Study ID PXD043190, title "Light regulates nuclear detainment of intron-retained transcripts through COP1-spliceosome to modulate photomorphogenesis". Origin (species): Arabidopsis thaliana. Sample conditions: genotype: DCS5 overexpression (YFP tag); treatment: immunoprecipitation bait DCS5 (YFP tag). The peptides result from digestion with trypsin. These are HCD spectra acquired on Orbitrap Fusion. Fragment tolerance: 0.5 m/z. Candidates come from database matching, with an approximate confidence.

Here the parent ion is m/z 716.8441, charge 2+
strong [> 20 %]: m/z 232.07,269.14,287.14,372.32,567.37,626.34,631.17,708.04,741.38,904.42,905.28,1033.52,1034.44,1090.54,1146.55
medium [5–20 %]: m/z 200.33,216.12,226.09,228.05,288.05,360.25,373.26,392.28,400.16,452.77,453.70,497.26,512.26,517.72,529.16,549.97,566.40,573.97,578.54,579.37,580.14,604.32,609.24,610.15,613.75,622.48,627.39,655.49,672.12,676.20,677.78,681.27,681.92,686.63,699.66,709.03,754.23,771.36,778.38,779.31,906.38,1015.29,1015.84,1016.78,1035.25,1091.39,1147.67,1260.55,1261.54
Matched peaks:
- y2, 232.07
- y3, 360.25
- y4, 497.26
- y5, 626.34
- y6, 741.38
- y7, 904.42
- y7++, 452.77
- y8, 1033.52
- y9, 1146.55
- y9++, 573.97
- y10, 1260.55
- y10++, 631.17
- y11++, 681.27
- b3, 287.14
- b4, 400.16
- b5, 529.16
- y5-NH3, 609.24
- b3-H2O, 269.14
- b5-NH3, 512.26
- p-H2O++, 708.04
- y5 M+1, 627.39
- y7 M+1, 905.28
- y8 M+1, 1034.44
- y9 M+1, 1147.67
- y10 M+1, 1261.54
Best candidate: ATNIEYDEHKGR
Posterior probability: 99%
PTMs: none; Chemical formula: C60H93N19O22; Calculated mass: 1431.6743 Da; Precursor error: -0.4 ppm; Bonds covered: 10 of 11; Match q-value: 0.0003; Measured neutral mass: 1431.674 Da; Residues the ladder does not order: G11-R12